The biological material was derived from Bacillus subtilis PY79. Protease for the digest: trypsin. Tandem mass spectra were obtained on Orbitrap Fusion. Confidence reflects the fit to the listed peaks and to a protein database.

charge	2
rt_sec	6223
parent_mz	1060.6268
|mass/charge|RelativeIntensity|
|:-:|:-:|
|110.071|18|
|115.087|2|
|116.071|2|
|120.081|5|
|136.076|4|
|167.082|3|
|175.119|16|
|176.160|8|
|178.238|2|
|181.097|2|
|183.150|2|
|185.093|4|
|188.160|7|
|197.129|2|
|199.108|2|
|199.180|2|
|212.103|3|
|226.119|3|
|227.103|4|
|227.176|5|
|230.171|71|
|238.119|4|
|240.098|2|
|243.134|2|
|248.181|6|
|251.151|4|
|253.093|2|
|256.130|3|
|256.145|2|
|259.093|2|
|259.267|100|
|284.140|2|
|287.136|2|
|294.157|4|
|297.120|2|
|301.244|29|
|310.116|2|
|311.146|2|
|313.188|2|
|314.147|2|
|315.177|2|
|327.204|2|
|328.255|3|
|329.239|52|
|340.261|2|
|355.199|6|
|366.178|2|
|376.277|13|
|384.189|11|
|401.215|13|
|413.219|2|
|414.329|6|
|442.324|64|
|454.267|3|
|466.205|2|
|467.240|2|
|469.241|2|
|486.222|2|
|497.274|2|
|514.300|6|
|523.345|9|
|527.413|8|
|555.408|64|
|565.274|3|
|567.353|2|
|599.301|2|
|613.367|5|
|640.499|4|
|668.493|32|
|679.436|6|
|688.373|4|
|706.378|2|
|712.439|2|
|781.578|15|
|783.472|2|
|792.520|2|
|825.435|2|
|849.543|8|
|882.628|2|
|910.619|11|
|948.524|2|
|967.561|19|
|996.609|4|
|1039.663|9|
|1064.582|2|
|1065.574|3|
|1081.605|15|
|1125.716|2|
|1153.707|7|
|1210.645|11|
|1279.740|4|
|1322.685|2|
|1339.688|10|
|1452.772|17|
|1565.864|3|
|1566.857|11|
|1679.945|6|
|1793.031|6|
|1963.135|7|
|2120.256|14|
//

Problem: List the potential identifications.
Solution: [+229.1629]-VLLILEENPSAVVLPER (0.99)

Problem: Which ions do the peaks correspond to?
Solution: 167.082 [int(PS-H2O)] | 175.119 [y1] | 185.093 [int(PS)] | 199.108 [int(PE-CO)] | 199.180 [int(LL-CO)] | 212.103 [int(NP)] | 227.103 [int(PE)] | 227.176 [int(LL)] | 230.171 [tag ion] | 238.119 [int(PSA-H2O)] | 243.134 [int(LE)] | 256.130 [int(PSA)] | 259.093 [int(EE)] | 287.136 [y2-NH3] | 301.244 [a1] | 329.239 [b1] | 340.261 [int(LLI)] | 355.199 [int(PSAV)] | 384.189 [y3-NH3] | 401.215 [y3] | 414.329 [a2] | 442.324 [b2] | 454.267 [int(PSAVV)] | 486.222 [int(LEEN)] | 497.274 [y4-NH3] | 514.300 [y4] | 527.413 [a3] | 555.408 [b3] | 567.353 [int(PSAVVL)] | 613.367 [y5] | 640.499 [a4] | 668.493 [b4] | 712.439 [y6] | 781.578 [b5] | 783.472 [y7] | 882.628 [a6] | 910.619 [b6] | 967.561 [y9] | 1039.663 [b7] | 1064.582 [y10-NH3] | 1081.605 [y10] | 1125.716 [a8] | 1153.707 [b8] | 1210.645 [y11] | 1339.688 [y12] | 1452.772 [y13] | 1565.864 [y14] | 2120.256 [precursor]